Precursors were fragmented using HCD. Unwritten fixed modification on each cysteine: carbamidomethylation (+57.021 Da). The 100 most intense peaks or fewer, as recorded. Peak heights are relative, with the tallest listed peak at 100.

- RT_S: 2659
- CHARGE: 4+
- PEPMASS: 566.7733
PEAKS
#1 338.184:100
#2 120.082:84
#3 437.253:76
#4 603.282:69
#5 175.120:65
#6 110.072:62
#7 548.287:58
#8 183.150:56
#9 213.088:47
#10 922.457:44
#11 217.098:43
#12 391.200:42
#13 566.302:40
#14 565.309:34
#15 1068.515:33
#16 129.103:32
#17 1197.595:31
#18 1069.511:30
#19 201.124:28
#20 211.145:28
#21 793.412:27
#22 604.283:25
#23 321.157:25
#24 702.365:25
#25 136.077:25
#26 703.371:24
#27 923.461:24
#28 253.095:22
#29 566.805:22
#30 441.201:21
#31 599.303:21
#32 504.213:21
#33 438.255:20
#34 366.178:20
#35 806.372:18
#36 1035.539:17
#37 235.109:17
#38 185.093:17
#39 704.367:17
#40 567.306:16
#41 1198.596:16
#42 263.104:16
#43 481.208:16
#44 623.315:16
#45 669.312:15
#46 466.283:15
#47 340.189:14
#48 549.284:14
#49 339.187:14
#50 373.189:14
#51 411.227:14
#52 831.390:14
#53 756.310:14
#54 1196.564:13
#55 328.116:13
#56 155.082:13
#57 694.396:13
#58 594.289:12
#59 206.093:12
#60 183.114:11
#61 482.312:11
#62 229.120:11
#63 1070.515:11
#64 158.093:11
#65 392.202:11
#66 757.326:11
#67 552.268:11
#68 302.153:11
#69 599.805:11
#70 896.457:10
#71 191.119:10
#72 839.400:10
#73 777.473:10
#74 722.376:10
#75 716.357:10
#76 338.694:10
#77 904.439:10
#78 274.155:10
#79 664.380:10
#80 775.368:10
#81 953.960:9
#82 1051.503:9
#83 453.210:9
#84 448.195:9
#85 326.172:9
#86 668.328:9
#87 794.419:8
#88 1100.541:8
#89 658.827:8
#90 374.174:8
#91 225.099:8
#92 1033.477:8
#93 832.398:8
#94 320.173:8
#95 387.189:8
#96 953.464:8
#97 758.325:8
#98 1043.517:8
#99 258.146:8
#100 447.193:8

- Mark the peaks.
  y1 +R (175.120), y2 +Y (338.184), y3 +V (437.253), y9 (1068.515), b3 +KFD (391.200), b5 +PD (603.282), b7 +LD (831.390), b10 +LDH (1196.564), y1-17 (158.093), y2-18 (320.173), y2-17 (321.157), y4-17 (548.287), y10-18^2 (594.289), b3-18 (373.189), b3-17 (374.174), int(PG) (155.082), int(DP-28) (185.093), int(DL-28) (201.124), int(DP) (213.088), int(FS-18) (217.098), int(DH-28) (225.099), int(DL) (229.120), int(FS) (235.109), int(DH) (253.095), int(FD) (263.104), int(PGF) (302.153), int(PDL) (326.172), int(DPD) (328.116), int(LDH) (366.178), int(DPDL) (441.201), int(DLDH) (481.208), int(PGFSD) (504.213), int(PDLDLD) (669.312), imm H (110.072), imm F (120.082), imm Y (136.077), y2+i (339.187), b3+i (392.202), y3+i (438.255), b5+i (604.283), b7+i (832.398), y9+i (1069.511), y9+2i (1070.515)

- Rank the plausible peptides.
  KFDPDLDLDHPGFSDQVYR
Estimated confidence: 99%

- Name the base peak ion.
  m/z 338.184 = y2; the last 2 residues (YR), charge 1+.

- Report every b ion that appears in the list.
  b3, b5, b7 and b10.

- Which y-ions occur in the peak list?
  y1, y2, y3 and y9.